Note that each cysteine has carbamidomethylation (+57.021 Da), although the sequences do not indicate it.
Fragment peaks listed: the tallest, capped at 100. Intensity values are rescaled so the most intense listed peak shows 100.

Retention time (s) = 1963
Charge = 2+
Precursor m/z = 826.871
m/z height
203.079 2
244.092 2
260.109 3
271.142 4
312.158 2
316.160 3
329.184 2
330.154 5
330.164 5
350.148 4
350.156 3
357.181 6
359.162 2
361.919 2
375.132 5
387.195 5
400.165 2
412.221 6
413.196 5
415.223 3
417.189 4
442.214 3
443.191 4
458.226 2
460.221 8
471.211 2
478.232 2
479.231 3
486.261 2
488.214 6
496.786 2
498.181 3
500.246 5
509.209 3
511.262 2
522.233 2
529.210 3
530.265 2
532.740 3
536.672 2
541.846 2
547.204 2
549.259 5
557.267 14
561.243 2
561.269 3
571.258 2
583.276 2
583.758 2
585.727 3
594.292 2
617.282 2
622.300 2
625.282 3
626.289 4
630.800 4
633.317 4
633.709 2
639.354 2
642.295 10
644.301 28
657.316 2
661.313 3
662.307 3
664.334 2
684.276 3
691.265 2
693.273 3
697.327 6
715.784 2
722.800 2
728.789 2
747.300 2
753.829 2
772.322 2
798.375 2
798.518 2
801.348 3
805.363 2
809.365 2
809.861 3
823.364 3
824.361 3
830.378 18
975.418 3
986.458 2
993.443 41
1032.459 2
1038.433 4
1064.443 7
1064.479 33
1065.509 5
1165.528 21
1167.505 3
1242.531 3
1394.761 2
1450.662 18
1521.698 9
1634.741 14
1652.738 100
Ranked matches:
* MAGDLTAYWSGSHEK (confidence 99%)
Chemical formula: C72H105N19O24S
Calculated mass: 1651.7301 Da
Intensity explained: 63%
Bonds covered: 12 of 14
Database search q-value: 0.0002
Organism: Caulobacter vibrioides
Precursor neutral mass: 1651.727 Da
Termini: one end was not made by the enzyme
Order taken from the database: S12-E14
Fragment assignments: 1652.738 [parent], 993.443 [y8], 1064.479 [y9], 644.301 [y6], 1165.528 [y10], 1450.662 [y13], 830.378 [y7], 557.267 [y5], 642.295 [b7-18], 1521.698 [y14], 460.221 [a5], 488.214 [b5], 697.327 [y12^2], 330.164 [int DLT], 375.132 [b4], 500.246 [y4], 626.289 [y6-18], 350.148 [int YW], 630.800 [y11-18^2], 532.740 [y9^2], 824.361 [b8 M+1], 823.364 [b8], 260.109 [b3], 244.092 [int AGD], 312.158 [int DLT-18], 571.258 [b6-18], 753.829 [b14^2], 522.233 [int TAYW], 805.363 [b8-18]

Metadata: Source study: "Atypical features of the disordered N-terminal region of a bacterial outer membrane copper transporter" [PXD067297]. The sample is from Caulobacter vibrioides NA1000. Conditions of this sample: strain: NA1000; medium: PYE. Digestion protease: trypsin. MS/MS acquired on timsTOF Pro.